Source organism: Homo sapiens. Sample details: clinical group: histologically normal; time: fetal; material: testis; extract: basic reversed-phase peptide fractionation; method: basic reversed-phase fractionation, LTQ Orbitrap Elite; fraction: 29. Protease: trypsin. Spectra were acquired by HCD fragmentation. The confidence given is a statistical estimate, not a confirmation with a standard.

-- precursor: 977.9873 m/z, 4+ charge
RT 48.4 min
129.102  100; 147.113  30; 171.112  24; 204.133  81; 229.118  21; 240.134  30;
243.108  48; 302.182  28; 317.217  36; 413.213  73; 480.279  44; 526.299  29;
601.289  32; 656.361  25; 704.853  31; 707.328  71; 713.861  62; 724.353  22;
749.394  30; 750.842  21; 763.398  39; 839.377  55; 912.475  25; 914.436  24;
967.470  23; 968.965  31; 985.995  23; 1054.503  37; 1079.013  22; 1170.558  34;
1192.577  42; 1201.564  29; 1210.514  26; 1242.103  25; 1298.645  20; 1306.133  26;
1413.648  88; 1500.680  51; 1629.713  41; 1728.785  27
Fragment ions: y1-H2O (129.102); y1 (147.113); b2 (171.112); y2 (204.133); VE internal (229.118); NQ internal (243.108); y3 (317.217); b4 (413.213); y4 (480.279); b5 (526.299); y10++ (601.289); b12-H2O++ (704.853); y12++ (707.328); b12++ (713.861); y6 (724.353); y13++ (750.842); b13++ (763.398); y7 (839.377); b8 (912.475); y16++ (914.436); y8 (967.470); b17-NH3++ (968.965); y9 (1054.503); b10 (1170.558); y21++ (1192.577); y10 (1201.564); y22++ (1242.103); b11 (1298.645); y23++ (1306.133); y12 (1413.648); y13 (1500.680); y14 (1629.713); y15 (1728.785)
Call: VANQIKEEEEKQVVEAEKVVESPDFSKDEDYLGK (prob. 0.99)
Modifications: none | Calculated monoisotopic mass: 3907.9215 Da | Explained intensity: 88% | Backbone bonds with an ion: 22 of 33 | Organism: Homo sapiens | Measured neutral mass: 3907.920 Da | Order not shown by the fragments: V1-A2, N3-Q4, K6-E8, V14-K18, P23-D24, E29-D30